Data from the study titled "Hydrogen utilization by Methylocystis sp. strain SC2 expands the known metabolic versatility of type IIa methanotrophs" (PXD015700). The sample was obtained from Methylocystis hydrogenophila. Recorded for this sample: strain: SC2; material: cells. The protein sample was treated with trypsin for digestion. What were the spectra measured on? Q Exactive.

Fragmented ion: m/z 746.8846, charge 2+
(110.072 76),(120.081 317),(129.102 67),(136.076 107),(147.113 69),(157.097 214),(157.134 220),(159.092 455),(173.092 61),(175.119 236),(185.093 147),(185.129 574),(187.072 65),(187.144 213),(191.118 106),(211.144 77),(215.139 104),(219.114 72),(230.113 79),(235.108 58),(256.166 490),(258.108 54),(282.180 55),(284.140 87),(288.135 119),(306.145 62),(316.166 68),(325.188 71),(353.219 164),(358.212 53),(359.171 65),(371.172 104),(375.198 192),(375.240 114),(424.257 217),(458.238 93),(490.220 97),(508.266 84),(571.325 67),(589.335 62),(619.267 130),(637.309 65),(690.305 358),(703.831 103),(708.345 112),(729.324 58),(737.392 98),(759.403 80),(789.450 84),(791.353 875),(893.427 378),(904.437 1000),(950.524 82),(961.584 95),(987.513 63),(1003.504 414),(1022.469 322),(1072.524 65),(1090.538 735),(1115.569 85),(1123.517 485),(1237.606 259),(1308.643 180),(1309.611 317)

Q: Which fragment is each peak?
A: 120.081 [imm. F] | 157.134 [a2] | 173.092 [internal-TA] | 175.119 [y1] | 185.129 [b2] | 187.072 [internal-DA] | 187.144 [internal-LT-CO] | 191.118 [internal-AF-CO] | 215.139 [internal-LT] | 219.114 [internal-AF] | 235.108 [internal-FS] | 256.166 [b3] | 288.135 [internal-AFS-H2O] | 306.145 [internal-AFS] | 375.198 [y3] | 571.325 [b6-H2O] | 589.335 [b6] | 619.267 [y5] | 690.305 [y6] | 791.353 [y7] | 904.437 [y8] | 1003.504 [y9] | 1072.524 [y10-H2O] | 1090.538 [y10] | 1237.606 [y11] | 1308.643 [y12]

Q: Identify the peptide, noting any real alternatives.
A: LAAFSVLTAEDAER
Confidence: almost certain